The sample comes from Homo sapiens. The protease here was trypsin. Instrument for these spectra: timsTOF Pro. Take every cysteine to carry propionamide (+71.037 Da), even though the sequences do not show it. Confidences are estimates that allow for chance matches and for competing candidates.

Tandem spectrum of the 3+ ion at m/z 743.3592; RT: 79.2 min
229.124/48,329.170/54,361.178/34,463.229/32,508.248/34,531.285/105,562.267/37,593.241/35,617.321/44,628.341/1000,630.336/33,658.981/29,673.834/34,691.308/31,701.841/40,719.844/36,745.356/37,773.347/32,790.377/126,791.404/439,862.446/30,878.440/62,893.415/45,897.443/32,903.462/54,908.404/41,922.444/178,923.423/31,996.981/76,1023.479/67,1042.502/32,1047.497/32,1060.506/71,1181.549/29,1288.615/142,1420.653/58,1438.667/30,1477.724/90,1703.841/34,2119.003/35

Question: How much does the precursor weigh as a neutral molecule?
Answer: That works out to 2227.056 Da: (m/z − 1.00728) × 3.

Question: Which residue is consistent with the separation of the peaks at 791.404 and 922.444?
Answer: The two peaks differ by 131.040; this matches methionine (M), residue mass 131.040.

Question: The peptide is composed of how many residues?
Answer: 21 residues.

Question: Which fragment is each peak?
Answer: [(361.18, "y3 +ADR"), (531.29, "y5 +GI"), (628.34, "y6 +P"), (791.40, "y7 +Y"), (922.44, "y8 +M"), (1023.48, "y9 +T"), (1181.55, "y11 +GT"), (719.84, "y14++ +LSG"), (691.31, "b6"), (790.38, "b7 +V"), (903.46, "b8 +L"), (1047.50, "b10 +SG"), (229.12, "y4-NH3++"), (773.35, "b7-NH3"), (1288.62, "b13-H2O"), (1420.65, "b14-NH3")]

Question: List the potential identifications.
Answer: DLYANNVLSGGTTMYPGIADR
Reliability: 99%
Not ruled out: n/a

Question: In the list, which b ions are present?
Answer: b6, b7, b8 and b10.

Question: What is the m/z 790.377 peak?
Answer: The peak at m/z 790.377 comes from b7, that is, the first 7 residues (DLYANNV), charge 1+.

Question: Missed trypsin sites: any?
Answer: No, none.

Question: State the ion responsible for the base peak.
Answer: m/z 628.341: y6, the last 6 residues (PGIADR), charge 1+.